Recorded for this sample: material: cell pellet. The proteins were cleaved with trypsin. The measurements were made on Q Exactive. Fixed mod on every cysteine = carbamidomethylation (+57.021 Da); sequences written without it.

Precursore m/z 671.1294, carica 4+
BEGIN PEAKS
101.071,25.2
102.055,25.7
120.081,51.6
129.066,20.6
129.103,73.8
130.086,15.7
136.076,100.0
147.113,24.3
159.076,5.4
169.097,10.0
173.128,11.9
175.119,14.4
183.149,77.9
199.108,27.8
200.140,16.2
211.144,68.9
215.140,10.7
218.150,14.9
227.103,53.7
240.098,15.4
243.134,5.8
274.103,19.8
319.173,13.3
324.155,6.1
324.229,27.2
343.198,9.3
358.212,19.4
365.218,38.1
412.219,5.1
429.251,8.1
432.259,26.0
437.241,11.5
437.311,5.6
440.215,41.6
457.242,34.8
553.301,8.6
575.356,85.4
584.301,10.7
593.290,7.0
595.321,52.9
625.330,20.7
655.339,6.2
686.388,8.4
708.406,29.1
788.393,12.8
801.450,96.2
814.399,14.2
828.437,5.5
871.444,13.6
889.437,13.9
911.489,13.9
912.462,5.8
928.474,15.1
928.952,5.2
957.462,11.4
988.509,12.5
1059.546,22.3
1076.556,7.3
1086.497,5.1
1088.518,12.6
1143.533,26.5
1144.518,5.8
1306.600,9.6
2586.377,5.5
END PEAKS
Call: KDVNPAYTVAKPIILEQPEPIFAK (confidence 0.99)
PTMs: none; Molecular formula: C126H201N29O35; Calculated mass: 2680.4840 Da; Precursor mass error: +1.7 ppm; Protein match: Uncharacterized protein (TPHV1_30160, A0A0B7GZ68); Order not shown by the fragments: K1-V3, P5-A6, K11-Q17, P18-E19, P20-I21
Fragment ions:
- Q immonium, 101.071
- E immonium, 102.055
- F immonium, 120.081
- y1-H2O, 129.103
- y1-NH3, 130.086
- Y immonium, 136.076
- y1, 147.113
- int PA, 169.097
- int PI-CO, 183.149
- y2-H2O, 200.140
- int PI, 211.144
- int LE-CO, 215.140
- y2, 218.150
- b2-NH3, 227.103
- int LE, 243.134
- int PEP, 324.155
- int PII, 324.229
- b3, 343.198
- int PIF, 358.212
- y3, 365.218
- int PIFA, 429.251
- int PEPI, 437.241
- int PIIL, 437.311
- b4-NH3, 440.215
- b4, 457.242
- y5, 575.356
- b6, 625.330
- y18^3+, 686.388
- b7, 788.393
- y7, 801.450
- b8, 889.437
- y8-H2O, 911.489
- b9, 988.509
- b10, 1059.546
Apparently also in the isolation window: TGDIGRLDEEGYLYLSGR (3+, m/z 672.00): b2 159.076, y1 175.119, b3 274.103, y3 319.173, y4 432.259, y5 595.321, y6 708.406, b9 957.462, b11 1143.533